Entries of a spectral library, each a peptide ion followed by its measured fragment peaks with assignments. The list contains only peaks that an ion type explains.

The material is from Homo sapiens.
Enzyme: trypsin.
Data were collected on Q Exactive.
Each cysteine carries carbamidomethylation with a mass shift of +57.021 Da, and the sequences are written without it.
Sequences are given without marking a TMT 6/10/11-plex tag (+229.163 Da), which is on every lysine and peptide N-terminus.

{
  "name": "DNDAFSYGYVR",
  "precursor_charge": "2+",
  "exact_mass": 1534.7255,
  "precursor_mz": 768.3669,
  "masses": [112.086, 120.081, 136.075, 158.092, 175.119, 230.170, 257.160, 274.187, 301.113, 308.124, 317.202, 345.197, 384.154, 459.240, 574.266, 645.303, 744.368, 764.377, 792.368, 861.393, 879.401, 891.433, 962.472, 1077.502, 1099.485, 1191.538],
  "heights": [58, 228, 699, 168, 746, 999, 126, 55, 41, 53, 109, 212, 61, 74, 463, 278, 49, 109, 211, 108, 135, 49, 313, 60, 199, 128],
  "assignment": ["Imm-R-NH3", "Imm-F", "Imm-Y", "y1-NH3", "y1", "whole tag", "y2-NH3", "y2", "int NDA", "int SYG", "a1", "b1", "int YGY", "b2", "b3", "b4", "y6", "a5", "b5", "b6-H2O", "b6", "y7", "y8", "y9", "b8", "y10"]
}
Probability correct: 0.99

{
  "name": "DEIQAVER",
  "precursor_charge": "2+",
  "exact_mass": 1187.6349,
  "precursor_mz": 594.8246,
  "masses": [112.087, 157.108, 158.092, 175.118, 200.102, 201.123, 229.118, 230.169, 242.149, 287.134, 299.171, 304.160, 313.186, 345.196, 353.181, 371.190, 386.203, 403.229, 442.229, 446.243, 457.238, 474.238, 474.266, 559.327, 585.299, 587.322, 602.325, 687.385, 715.377, 758.421, 769.394, 786.416, 826.438, 844.449, 857.490, 885.482],
  "heights": [112, 49, 253, 999, 70, 61, 66, 377, 63, 148, 51, 73, 50, 378, 67, 34, 53, 44, 32, 200, 41, 694, 70, 129, 49, 557, 85, 134, 773, 85, 34, 574, 33, 371, 47, 87],
  "assignment": ["Imm-R-NH3", "y1-H2O", "y1-NH3", "y1", "int QA", "int VE-CO", "int VE", "whole tag", "int IQ", "y2-NH3", "int QAV", "y2", "int IQA", "b1", "int EIQ-H2O", "int EIQ", "y3-NH3", "y3", "int EIQA", "a2", "y4-NH3", "b2", "y4", "a3", "y5-NH3", "b3", "y5", "a4", "b4", "a5", "b5-NH3", "b5", "y7-H2O", "y7", "a6", "b6"]
}
Probability correct: 0.99